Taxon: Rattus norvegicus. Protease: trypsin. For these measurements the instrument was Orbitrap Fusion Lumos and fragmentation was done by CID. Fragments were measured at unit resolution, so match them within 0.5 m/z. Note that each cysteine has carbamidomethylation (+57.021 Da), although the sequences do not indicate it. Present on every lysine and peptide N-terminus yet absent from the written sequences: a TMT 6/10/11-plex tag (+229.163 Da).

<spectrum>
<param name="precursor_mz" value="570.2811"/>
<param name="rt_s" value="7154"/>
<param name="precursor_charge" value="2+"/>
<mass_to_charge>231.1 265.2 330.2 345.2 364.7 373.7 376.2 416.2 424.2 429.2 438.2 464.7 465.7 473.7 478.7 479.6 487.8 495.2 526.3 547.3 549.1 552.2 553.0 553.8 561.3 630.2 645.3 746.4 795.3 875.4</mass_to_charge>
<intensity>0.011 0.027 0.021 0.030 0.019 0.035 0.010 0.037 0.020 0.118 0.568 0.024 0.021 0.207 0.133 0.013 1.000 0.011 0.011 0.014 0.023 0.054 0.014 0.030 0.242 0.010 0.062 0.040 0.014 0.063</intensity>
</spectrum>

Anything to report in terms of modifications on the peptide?
No, none.

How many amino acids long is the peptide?
The peptide is 7 residues long.

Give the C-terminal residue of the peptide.
Phenylalanine (F).

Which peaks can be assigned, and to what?
265.2  y2
345.2  b1
645.3  b3
746.4  b4
373.7  b4++
875.4  b5
438.2  b5++
487.8  b6++
429.2  b5-H2O++
478.7  b6-H2O++
561.3  parent-H2O++

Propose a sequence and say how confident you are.
- DYHTEVF (prob. 98%)

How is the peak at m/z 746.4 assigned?
The signal at m/z 746.4 is annotated b4: the first 4 residues (DYHT), charge 1+.

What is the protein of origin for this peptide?
Enoyl-CoA hydratase domain-containing protein 3, mitochondrial (Echdc3, Q3MIE0), residues 119 to 125.